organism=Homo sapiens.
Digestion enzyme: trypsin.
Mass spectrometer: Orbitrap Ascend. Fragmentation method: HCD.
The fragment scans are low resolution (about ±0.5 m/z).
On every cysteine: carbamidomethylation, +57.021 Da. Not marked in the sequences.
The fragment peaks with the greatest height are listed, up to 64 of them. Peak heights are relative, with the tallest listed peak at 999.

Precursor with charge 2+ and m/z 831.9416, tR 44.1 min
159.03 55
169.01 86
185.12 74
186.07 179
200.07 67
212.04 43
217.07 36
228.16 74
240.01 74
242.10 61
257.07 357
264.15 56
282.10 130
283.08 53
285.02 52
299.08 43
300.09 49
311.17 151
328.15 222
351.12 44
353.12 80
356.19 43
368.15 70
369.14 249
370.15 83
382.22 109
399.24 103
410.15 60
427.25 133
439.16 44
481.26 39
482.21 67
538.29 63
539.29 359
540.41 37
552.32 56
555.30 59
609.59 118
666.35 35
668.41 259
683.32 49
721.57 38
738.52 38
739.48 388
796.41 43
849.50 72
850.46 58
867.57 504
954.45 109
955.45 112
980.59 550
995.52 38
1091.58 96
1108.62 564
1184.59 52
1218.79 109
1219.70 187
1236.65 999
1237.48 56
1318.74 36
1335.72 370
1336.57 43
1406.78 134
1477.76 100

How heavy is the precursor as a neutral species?
The neutral mass is 1661.869 Da, from (m/z − 1.00728) × 2.

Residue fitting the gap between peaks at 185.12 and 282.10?
Here the gap is 96.98, a match for proline (P) with its residue mass of 97.05.

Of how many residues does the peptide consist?
16 residues.

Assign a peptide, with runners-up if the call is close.
1) GQAAVQQLQAEGLSPR(+10) (high)

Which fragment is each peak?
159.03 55 unassigned
169.01 86 b2-17
185.12 74 y1
186.07 179 b2
200.07 67 unassigned
212.04 43 unassigned
217.07 36 unassigned
228.16 74 unassigned
240.01 74 b3-17
242.10 61 unassigned
257.07 357 b3
264.15 56 y2-18
282.10 130 y2
283.08 53 unassigned
285.02 52 unassigned
299.08 43 unassigned
300.09 49 a4
311.17 151 b4-17
328.15 222 b4
351.12 44 y3-18
353.12 80 unassigned
356.19 43 unassigned
368.15 70 unassigned
369.14 249 y3
370.15 83 y3 isotope
382.22 109 unassigned
399.24 103 a5
410.15 60 b5-17
427.25 133 b5
439.16 44 unassigned
481.26 39 unassigned
482.21 67 y4
538.29 63 b6-17
539.29 359 y5
540.41 37 y5 isotope
552.32 56 unassigned
555.30 59 b6
609.59 118 unassigned
666.35 35 b7-17
668.41 259 y6 or y12^2+
683.32 49 b7
721.57 38 unassigned
738.52 38 unassigned
739.48 388 y7
796.41 43 b8
849.50 72 y8-18
850.46 58 unassigned
867.57 504 y8
954.45 109 unassigned
955.45 112 unassigned
980.59 550 y9
995.52 38 b10
1091.58 96 y10-17
1108.62 564 y10
1184.59 52 unassigned
1218.79 109 unassigned
1219.70 187 y11-17
1236.65 999 y11
1237.48 56 y11 isotope
1318.74 36 y12-17
1335.72 370 y12
1336.57 43 y12 isotope
1406.78 134 y13
1477.76 100 y14

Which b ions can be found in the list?
b2, b3, b4, b5, b6, b7, b8 and b10.

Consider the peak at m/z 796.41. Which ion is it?
m/z 796.41 is due to b8, that is, the first 8 residues (GQAAVQQL), charge 1+.

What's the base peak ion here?
The signal at m/z 1236.65 is annotated y11: the last 11 residues (QQLQAEGLSPR), charge 1+.

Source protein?
Carbonyl reductase [NADPH] 1 (CBR1, P16152), residues 43 to 58; the same sequence is also encoded elsewhere (other genes: 1).